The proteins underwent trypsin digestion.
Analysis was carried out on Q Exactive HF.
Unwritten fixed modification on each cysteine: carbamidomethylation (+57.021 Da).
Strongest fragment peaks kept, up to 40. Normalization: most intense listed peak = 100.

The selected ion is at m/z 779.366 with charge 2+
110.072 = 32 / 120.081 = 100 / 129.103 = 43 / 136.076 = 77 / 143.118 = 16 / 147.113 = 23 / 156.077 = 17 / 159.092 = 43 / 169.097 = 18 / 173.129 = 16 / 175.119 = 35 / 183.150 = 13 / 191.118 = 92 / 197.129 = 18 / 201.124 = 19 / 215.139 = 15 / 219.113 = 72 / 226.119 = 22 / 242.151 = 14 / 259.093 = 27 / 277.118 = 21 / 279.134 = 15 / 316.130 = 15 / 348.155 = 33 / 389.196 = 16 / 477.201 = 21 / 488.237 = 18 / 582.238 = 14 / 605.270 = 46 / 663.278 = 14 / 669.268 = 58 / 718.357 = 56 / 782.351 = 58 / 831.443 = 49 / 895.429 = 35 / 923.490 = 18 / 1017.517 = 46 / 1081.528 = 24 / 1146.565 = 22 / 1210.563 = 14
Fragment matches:
120.081  immonium F
159.092  immonium W
173.129  LS-28 internal
175.119  y(1)
191.118  a(2)
201.124  LS internal
219.113  b(2)
259.093  EE internal
277.118  FE internal
316.130  EW internal
348.155  b(3)
389.196  y(3)-64
477.201  b(4)
582.238  y(4)
605.270  y(5)-64
663.278  b(5)
669.268  y(5)
718.357  y(6)-64
782.351  y(6)
831.443  y(7)-64
895.429  y(7)
1017.517  y(8)-64
1081.528  y(8)
1146.565  y(9)-64
1210.563  y(9)
Sequence: AFEEWLLSEMM[Oxidation]R
How sure: toss-up
Runners-up: AFEEWLLSEM[Oxidation]MR (toss-up)
Too few site-determining ions to place the modification firmly.
Observed mass: 1556.717 Da